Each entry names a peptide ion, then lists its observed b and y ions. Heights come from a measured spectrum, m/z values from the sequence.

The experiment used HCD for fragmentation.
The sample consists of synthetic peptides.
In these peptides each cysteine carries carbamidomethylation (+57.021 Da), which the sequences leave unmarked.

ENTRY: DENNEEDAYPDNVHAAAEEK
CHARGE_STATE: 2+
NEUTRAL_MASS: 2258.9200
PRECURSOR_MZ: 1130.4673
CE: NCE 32
MZ,Relative,assignment
147.113,41,y1
245.077,113,b2
276.155,72,y2
359.120,67,b3
405.198,46,y3
473.163,93,b4
476.235,117,y4
547.272,165,y5
590.783,26,y11++
602.205,223,b5
618.309,226,y6
672.315,13,y12++
707.833,10,y13++
731.248,38,b6
755.368,292,y7
846.275,57,b7
854.437,54,y8
917.312,70,b8
951.411,15,y17++
968.480,122,y9
1080.375,28,b9
1083.506,45,y10
1180.559,1000,y11
1343.623,217,y12
1414.660,119,y13
1529.687,103,y14
1642.625,19,b14
1658.729,44,y15
1713.662,13,b15
1787.772,16,y16

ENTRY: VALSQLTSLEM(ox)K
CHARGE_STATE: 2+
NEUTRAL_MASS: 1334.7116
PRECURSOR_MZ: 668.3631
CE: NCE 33
MZ,Relative,assignment
147.113,73,y1
171.113,1000,b2
284.197,240,b3
294.148,395,y2
362.681,11,y6++
371.229,91,b4
419.223,4,y7++
423.191,185,y3
483.252,25,y8++
499.287,67,b5
526.768,17,y9++
536.275,151,y4
583.310,20,y10++
623.307,313,y5
713.419,6,b7
724.355,553,y6
837.439,355,y7
965.497,118,y8
1052.529,359,y9
1165.613,98,y10
1236.650,40,y11

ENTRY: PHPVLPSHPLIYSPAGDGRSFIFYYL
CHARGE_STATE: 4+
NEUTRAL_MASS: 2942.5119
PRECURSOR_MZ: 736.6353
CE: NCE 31
MZ,Relative,assignment
132.102,128,y1
235.119,1000,b2
295.165,376,y2
458.229,27,y3
538.306,53,b10++
544.324,22,b5
594.848,74,b11++
676.380,23,b12++
719.896,74,b13++
742.720,76,b21+++
780.415,131,b22+++
829.438,152,b23+++
865.468,102,b8
871.456,51,y23+++
883.792,24,b24+++
996.526,92,b19++
1040.033,28,y18++
1040.042,28,b20++
1113.576,28,b21++
1170.118,50,b22++
1243.653,50,b23++

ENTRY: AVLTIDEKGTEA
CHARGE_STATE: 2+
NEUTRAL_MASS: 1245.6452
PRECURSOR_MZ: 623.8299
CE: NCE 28
MZ,Relative,assignment
171.113,1000,b2
219.098,49,y2
284.197,419,b3
320.145,9,y3
377.167,16,y4
385.245,337,b4
431.711,67,y8++
482.235,55,y9++
498.329,29,b5
505.262,152,y5
538.777,253,y10++
579.306,59,b11++
588.311,24,y11++
613.356,18,b6
634.304,215,y6
742.398,9,b7
749.331,731,y7
862.415,746,y8
870.493,8,b8
963.463,883,y9
1028.562,55,b10
1076.547,480,y10
1157.605,16,b11

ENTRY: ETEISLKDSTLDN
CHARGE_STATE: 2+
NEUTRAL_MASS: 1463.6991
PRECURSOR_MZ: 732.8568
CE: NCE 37
MZ,Relative,assignment
133.061,1000,y1
231.098,405,b2
248.088,723,y2
360.140,468,b3
361.172,30,y3
462.219,12,y4
473.224,48,b4
549.251,11,y5
560.256,71,b5
609.317,23,b11++
673.340,26,b6
792.373,228,y7
801.435,12,b7
905.457,81,y8
916.462,66,b8
992.490,224,y9
1003.494,32,b9
1104.542,24,b10
1105.573,66,y10
1234.616,9,y11
1332.653,9,b12

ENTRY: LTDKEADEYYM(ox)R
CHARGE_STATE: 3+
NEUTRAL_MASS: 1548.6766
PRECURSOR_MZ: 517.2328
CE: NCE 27
MZ,Relative,assignment
175.119,72,y1
215.139,197,b2
243.112,95,y3++
294.155,6,b5++
322.154,173,y2
324.644,145,y4++
329.674,9,b6++
330.166,9,b3
387.187,65,b7++
389.165,5,y5++
446.679,7,y6++
451.709,56,b8++
458.261,15,b4
485.218,641,y3
533.240,11,b9++
587.304,29,b5
610.766,165,y9++
614.772,3,b10++
648.281,396,y4
658.341,57,b6
668.280,648,y10++
688.290,67,b11++
718.804,1000,y11++
773.368,143,b7
777.324,147,y5
892.351,89,y6
902.410,247,b8
963.388,102,y7
1065.474,40,b9
1092.430,98,y8
1220.525,4,y9

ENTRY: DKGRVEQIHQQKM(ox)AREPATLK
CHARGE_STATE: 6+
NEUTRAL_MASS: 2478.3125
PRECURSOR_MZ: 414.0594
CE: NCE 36
MZ,Relative,assignment
147.113,1000,y1
181.126,31,y3++
229.126,26,b6+++
229.130,26,b4++
244.129,36,b2
260.197,374,y2
343.185,65,b6++
355.193,88,b9+++
361.245,354,y3
397.879,144,b10+++
407.214,149,b7++
430.240,27,y11+++
432.282,52,y4
440.565,108,b11+++
443.261,130,y8++
457.252,61,b4
463.756,110,b8++
483.264,124,b12+++
516.779,67,y9++
529.334,34,y5
532.286,242,b9++
556.307,52,y14+++
596.315,89,b10++
642.007,47,y16+++
651.002,71,b16+++
660.344,51,b11++
685.363,49,b6
707.032,40,b18+++
813.421,68,b7
926.505,46,b8

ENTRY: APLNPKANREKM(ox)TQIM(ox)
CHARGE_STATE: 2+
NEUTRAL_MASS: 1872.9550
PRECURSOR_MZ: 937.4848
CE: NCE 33
MZ,Relative,assignment
166.053,121,y1
169.097,404,b2
279.137,297,y2
282.181,290,b3
396.224,1000,b4
739.876,300,y12++
796.898,139,y13++
798.420,385,b14++
854.962,510,b15++
901.966,133,y15++
1091.596,82,b10
1219.691,128,b11
1478.745,104,y12

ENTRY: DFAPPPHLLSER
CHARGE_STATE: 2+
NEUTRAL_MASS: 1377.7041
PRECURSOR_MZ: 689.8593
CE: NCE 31
MZ,Relative,assignment
175.119,33,y1
263.103,301,b2
334.140,82,b3
377.714,72,y6++
391.194,21,y3
426.240,164,y7++
431.193,17,b4
474.767,542,y8++
504.278,28,y4
523.293,1000,y9++
528.245,6,b5
558.812,51,y10++
617.362,42,y5
625.298,3,b6
632.346,5,y11++
754.421,27,y6
762.357,3,b7
851.473,215,y7
875.441,3,b8
948.526,334,y8
1045.579,340,y9
1116.616,38,y10
1204.600,3,b11

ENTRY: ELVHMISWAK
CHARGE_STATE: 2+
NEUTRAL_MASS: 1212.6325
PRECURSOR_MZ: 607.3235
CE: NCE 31
MZ,Relative,assignment
147.113,1000,y1
218.150,308,y2
243.134,272,b2
436.726,525,y7++
479.261,95,b4
486.260,377,y8++
491.261,281,y4
604.345,192,y5
735.386,496,y6
872.445,408,y7
1067.534,92,b9

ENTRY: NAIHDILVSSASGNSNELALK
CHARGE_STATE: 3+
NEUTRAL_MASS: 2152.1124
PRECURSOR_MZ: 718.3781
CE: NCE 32
MZ,Relative,assignment
147.113,157,y1
186.087,49,b2
260.197,146,y2
299.171,49,b3
331.234,169,y3
332.674,19,b6++
389.216,83,b7++
436.230,84,b4
438.751,148,b8++
444.318,135,y4
444.743,25,y8++
473.254,102,y9++
482.267,45,b9++
516.770,46,y10++
551.257,211,b5
573.361,64,y5
604.817,16,b12++
664.341,501,b6
687.404,96,y6
774.436,196,y7
777.425,1000,b7
855.408,28,b17++
859.452,24,y17++
876.494,359,b8
888.479,197,y8
945.500,540,y9
963.526,77,b9
1032.532,624,y10
1050.558,21,b10
1103.569,154,y11
1121.595,17,b11
1190.601,50,y12
1277.633,84,y13